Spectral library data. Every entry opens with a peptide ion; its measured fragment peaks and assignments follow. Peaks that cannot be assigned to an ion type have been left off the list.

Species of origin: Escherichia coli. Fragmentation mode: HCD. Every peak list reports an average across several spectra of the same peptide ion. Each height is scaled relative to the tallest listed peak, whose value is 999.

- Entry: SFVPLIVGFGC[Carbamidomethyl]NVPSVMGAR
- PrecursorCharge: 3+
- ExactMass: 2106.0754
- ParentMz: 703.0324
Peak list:
(175.119,188) "y1"
(207.113,298) "a2"
(235.108,384) "b2"
(262.119,101) "int(GFG)"
(303.177,45) "y3"
(324.228,146) "int(PLI)"
(334.177,64) "b3"
(359.188,107) "y7(2+)"
(434.218,63) "y4"
(533.290,44) "y5"
(544.313,42) "b5"
(620.319,104) "y6"
(657.397,40) "b6"
(717.372,999) "y7"
(816.448,62) "y8"
(930.482,65) "y9"
(1147.533,54) "y11"
(1351.617,74) "y13"
Estimated confidence: very strong, 99%

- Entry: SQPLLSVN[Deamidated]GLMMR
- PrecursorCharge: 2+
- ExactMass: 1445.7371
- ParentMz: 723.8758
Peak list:
(101.071,72) "Imm-Q"
(175.119,248) "y1"
(183.149,866) "int(PL-28)"
(198.087,63) "b2-18"
(199.071,132) "b2-17"
(201.123,87) "int(LS)"
(211.144,999) "int(PL)"
(216.098,739) "b2"
(313.150,98) "b3"
(324.228,284) "int(PLL)"
(411.260,106) "int(PLLS)"
(426.234,79) "b4"
(607.305,532) "y5"
(616.328,106) "y11(2+)"
(821.398,235) "y7"
(908.431,716) "y8"
(1021.515,561) "y9"
(1134.593,94) "y10"
(1231.652,337) "y11"
Estimated confidence: very strong, 99%

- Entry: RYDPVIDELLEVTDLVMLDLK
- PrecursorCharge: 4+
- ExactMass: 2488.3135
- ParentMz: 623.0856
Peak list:
(183.114,75) "int(VT-18)"
(197.130,41) "int(PV)"
(199.182,68) "int(LL-28)"
(201.125,212) "int(VT)"
(203.123,45) "int(VM-28)"
(217.083,135) "int(TD)"
(227.177,70) "int(LL)"
(231.118,55) "int(VM)"
(245.078,325) "int(DE)"
(260.198,330) "y2"
(298.142,40) "int(VTD-18)"
(312.157,74) "int(DPV)"
(316.158,52) "int(VTD)"
(360.159,191) "int(MLD)"
(372.708,39) "b6(2+)"
(375.226,202) "y3"
(430.224,46) "b7(2+)"
(435.201,567) "b3"
(443.253,39) "int(LEVT)"
(488.311,254) "y4"
(494.743,104) "b8(2+)"
(532.255,503) "b4"
(551.286,132) "b9(2+)"
(603.328,223) "a5"
(607.828,76) "b10(2+)"
(619.352,712) "y5"
(631.323,999) "b5"
(672.352,68) "b11(2+)"
(716.411,57) "a6"
(718.421,469) "y6"
(744.408,274) "b6"
(831.506,163) "y7"
(859.436,267) "b7"
(946.533,216) "y8"
(988.479,576) "b8"
(1047.582,316) "y9"
(1101.564,366) "b9"
(1146.651,163) "y10"
(1214.648,97) "b10"
(1275.694,138) "y11"
(1343.692,117) "b11"
(1388.781,57) "y12"
Estimated confidence: very strong, 99%